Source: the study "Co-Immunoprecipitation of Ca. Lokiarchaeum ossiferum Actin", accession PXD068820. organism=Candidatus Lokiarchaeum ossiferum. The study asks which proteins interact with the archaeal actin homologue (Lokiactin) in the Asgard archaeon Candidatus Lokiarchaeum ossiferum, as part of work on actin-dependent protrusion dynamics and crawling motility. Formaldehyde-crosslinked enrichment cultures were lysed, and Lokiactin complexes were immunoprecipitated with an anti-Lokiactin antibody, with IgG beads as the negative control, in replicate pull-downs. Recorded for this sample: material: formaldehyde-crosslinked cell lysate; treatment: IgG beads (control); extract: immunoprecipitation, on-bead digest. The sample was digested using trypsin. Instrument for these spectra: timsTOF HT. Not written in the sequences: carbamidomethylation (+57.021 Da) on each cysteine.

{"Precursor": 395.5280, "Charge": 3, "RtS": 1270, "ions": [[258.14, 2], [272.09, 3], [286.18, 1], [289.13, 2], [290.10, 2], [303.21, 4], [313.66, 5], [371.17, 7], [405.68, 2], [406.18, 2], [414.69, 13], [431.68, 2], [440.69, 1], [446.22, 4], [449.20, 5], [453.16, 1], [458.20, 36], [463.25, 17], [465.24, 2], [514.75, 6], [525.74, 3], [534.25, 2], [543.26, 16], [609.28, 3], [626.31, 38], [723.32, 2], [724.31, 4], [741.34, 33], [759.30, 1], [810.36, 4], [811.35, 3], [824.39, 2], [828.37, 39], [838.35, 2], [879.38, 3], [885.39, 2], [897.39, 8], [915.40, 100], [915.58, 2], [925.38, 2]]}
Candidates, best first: none found